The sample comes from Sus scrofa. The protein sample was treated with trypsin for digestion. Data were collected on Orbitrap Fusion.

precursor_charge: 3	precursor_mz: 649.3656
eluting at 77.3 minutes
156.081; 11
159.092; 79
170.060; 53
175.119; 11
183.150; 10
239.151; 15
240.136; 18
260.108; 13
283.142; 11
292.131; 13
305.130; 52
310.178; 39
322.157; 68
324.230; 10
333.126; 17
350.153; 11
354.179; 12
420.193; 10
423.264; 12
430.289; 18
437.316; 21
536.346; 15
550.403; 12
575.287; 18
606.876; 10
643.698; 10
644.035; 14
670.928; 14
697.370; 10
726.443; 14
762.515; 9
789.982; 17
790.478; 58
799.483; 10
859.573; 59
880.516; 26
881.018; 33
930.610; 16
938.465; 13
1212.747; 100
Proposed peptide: WYQQKPGQAPLLLIYK
Probability correct: 99%
Other contenders: none
Modified residues: none | Monoisotopic mass: 1945.0826 Da | Neutral mass: 1945.075 Da | Order not shown by the fragments: P6-Q8, Y15-K16
What each peak is:
156.081; 11 "?"
159.092; 79 "immonium W"
170.060; 53 "?"
175.119; 11 "?"
183.150; 10 "?"
239.151; 15 "?"
240.136; 18 "?"
260.108; 13 "?"
283.142; 11 "internal-PGQ"
292.131; 13 "internal-YQ"
305.130; 52 "?"
310.178; 39 "y2"
322.157; 68 "a2"
324.230; 10 "internal-PLL"
333.126; 17 "?"
350.153; 11 "b2"
354.179; 12 "internal-PGQA"
420.193; 10 "internal-YQQ"
423.264; 12 "y3"
430.289; 18 "y7 2+"
437.316; 21 "internal-PLLL"
536.346; 15 "y4"
550.403; 12 "internal-PLLLI"
575.287; 18 "?"
606.876; 10 "y11 2+"
643.698; 10 "prec-NH3 3+"
644.035; 14 "prec-NH3 3+ M+1"
670.928; 14 "y12 2+"
697.370; 10 "b12-NH3 2+"
726.443; 14 "y13-NH3 2+"
762.515; 9 "y6"
789.982; 17 "?"
790.478; 58 "y14-NH3 2+"
799.483; 10 "?"
859.573; 59 "y7"
880.516; 26 "y15 2+"
881.018; 33 "y15 2+ M+1"
930.610; 16 "y8"
938.465; 13 "?"
1212.747; 100 "y11"